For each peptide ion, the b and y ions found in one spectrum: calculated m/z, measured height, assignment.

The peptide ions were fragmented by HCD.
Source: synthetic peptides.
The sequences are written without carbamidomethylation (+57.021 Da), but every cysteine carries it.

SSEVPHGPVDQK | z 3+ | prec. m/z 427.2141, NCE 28
439.230(100) y8²⁺
147.113(46) y1
643.341(34) y6
553.285(29) y10²⁺
488.764(28) y9²⁺
275.171(28) y2
175.071(24) b2
596.801(22) y11²⁺
877.453(20) y8
390.704(17) y7²⁺
586.320(10) y5
390.198(9) y3
503.235(7) b10²⁺

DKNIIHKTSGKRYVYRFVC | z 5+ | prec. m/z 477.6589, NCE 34
179.048(100) y1
471.256(22) b4
600.982(21) y14³⁺
244.129(16) b2
358.172(12) b3
425.251(11) b7²⁺
519.291(10) b9²⁺
768.393(8) y12²⁺
584.340(8) b5
547.801(6) b10²⁺
832.440(5) y13²⁺
361.203(5) b6²⁺
721.399(4) b6
278.117(4) y2
555.296(3) y13³⁺
638.677(3) y15³⁺
547.646(3) b14³⁺
654.034(3) b16³⁺
460.269(2) b12³⁺
475.775(2) b8²⁺
714.386(2) y17³⁺
408.235(2) b11³⁺
717.869(2) y11²⁺
674.353(2) y10²⁺
703.057(1) b17³⁺
425.185(1) y3
645.842(1) y9²⁺

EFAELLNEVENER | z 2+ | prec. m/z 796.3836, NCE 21
889.401(100) y7
1002.485(70) y8
547.247(40) y4
1115.569(34) y9
646.315(34) y5
590.282(34) b5
775.358(28) y6
703.366(28) b6
418.204(23) y3
477.198(22) b4
658.328(16) y11²⁺
348.155(15) b3
1244.612(15) y10
277.118(15) b2
1315.649(13) y11
946.452(9) b8
1045.520(9) b9
304.162(9) y2
175.119(8) y1
817.409(6) b7
558.288(5) y9²⁺
1174.563(4) b10
622.810(4) y10²⁺
731.862(3) y12²⁺
1417.648(2) b12
1288.606(2) b11
501.746(1) y8²⁺
445.204(1) y7²⁺

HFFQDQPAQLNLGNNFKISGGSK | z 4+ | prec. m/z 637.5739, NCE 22
582.316(100) y17³⁺
803.347(93) b6
668.354(88) y13²⁺
788.926(85) y15²⁺
724.896(75) y14²⁺
872.971(63) y17²⁺
486.222(34) b8²⁺
450.704(34) b7²⁺
402.177(32) b6²⁺
560.262(31) b4
554.791(30) y11²⁺
824.444(21) y16²⁺
675.289(19) b5
971.437(18) b8
611.333(15) y12²⁺
338.148(15) b5²⁺
606.793(15) b10²⁺
147.113(15) y1
550.251(14) b9²⁺
755.054(11) y21³⁺
720.357(11) b12²⁺
526.280(11) y10²⁺
526.286(11) y15³⁺
432.203(10) b3
483.600(9) y14³⁺

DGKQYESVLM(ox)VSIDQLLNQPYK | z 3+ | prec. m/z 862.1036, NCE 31
407.229(100) y3
1118.584(73) y9
762.414(61) y6
649.330(54) y5
907.416(46) b8
147.113(45) y1
1020.500(38) b9
1318.700(38) y11
875.499(36) y7
1231.668(28) y10
721.315(27) b6
429.209(27) b4
584.271(24) b10²⁺
1003.557(21) y8
535.287(16) y4
310.176(12) y2
510.753(12) b9²⁺
1417.769(11) y12
592.273(10) b5
454.211(9) b8²⁺

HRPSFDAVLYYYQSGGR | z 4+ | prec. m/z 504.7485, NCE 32
455.730(100) b8²⁺
512.272(88) b9²⁺
504.252(80) y5
376.194(72) y4
667.316(44) y6
910.453(39) b8
406.196(39) b7²⁺
593.804(37) b10²⁺
1023.537(29) b9
811.385(22) b7
289.162(18) y3
675.336(12) b11²⁺
830.379(11) y7
175.119(11) y1
1186.600(10) b10
370.677(8) b6²⁺
740.347(6) b6
813.383(5) y14²⁺
294.167(4) b2
334.162(4) y6²⁺
993.442(2) y8
188.601(2) y4²⁺
232.140(2) y2
252.630(2) y5²⁺
1349.664(1) b11
625.320(1) b5
415.693(1) y7²⁺

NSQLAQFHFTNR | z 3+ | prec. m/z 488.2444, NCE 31
510.754(100) y8²⁺
567.296(75) y9²⁺
537.278(63) y4
674.337(59) y5
821.405(50) y6
337.672(27) y5²⁺
1020.501(27) y8
390.210(23) y3
202.082(21) b2
411.206(21) y6²⁺
949.464(20) y7
475.236(19) y7²⁺
330.141(14) b3
674.841(11) y11²⁺
175.119(9) y1
631.325(6) y10²⁺
1133.585(6) y9
289.162(5) y2
443.225(3) b4

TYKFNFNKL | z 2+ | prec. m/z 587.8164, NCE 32
910.515(100) y7
782.420(71) y6
260.197(53) y2
455.761(45) y7²⁺
265.118(32) b2
537.293(30) y8²⁺
540.282(30) b4
635.351(28) y5
374.240(21) y3
654.325(20) b5
801.393(19) b6
522.269(17) b8²⁺
521.308(16) y4
915.436(15) b7
393.213(10) b3
132.102(9) y1
1073.578(6) y8
261.158(3) y4²⁺
1043.531(3) b8

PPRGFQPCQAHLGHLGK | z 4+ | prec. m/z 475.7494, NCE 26
601.646(100) y16³⁺
609.314(53) y11²⁺
342.185(31) b6²⁺
624.383(15) y6
511.299(14) y5
528.593(13) b14³⁺
406.545(13) y11³⁺
792.386(12) b14²⁺
426.205(12) b11³⁺
204.134(11) y2
683.362(11) b6
570.274(9) b10²⁺
585.295(9) b16³⁺
381.224(8) y7²⁺
317.218(7) y3
147.113(7) y1
761.442(6) y7
534.756(6) b9²⁺
638.804(6) b11²⁺
560.788(6) y10²⁺
470.727(5) b8²⁺
555.304(5) b5
723.857(4) b13²⁺
832.479(4) y8
463.900(4) b12³⁺
312.695(2) y6²⁺
454.277(2) y4
569.295(2) y15³⁺
416.743(2) y8²⁺
960.537(2) y9
390.711(1) b7²⁺
480.772(1) y9²⁺
278.156(1) b5²⁺

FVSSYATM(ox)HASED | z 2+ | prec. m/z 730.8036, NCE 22
1214.463(100) y11
247.144(81) b2
664.285(43) b12²⁺
877.336(42) y8
607.735(33) y11²⁺
1040.399(26) y9
806.299(25) y7
1127.431(24) y10
334.176(15) b3
1198.520(15) b11
263.087(13) y2
350.119(11) y3
584.271(9) b5
705.251(8) y6
599.763(7) b11²⁺
421.208(6) b4
558.215(6) y5
520.703(5) y9²⁺

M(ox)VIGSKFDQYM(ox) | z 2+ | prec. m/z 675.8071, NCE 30
166.053(100) y1
247.111(85) b2
360.195(62) b3
991.419(58) y8
329.117(47) y2
1104.503(37) y9
934.398(14) y7
1022.498(14) b9
894.439(8) b8
1203.571(5) y10
779.412(5) b7
719.271(5) y5
847.365(5) y6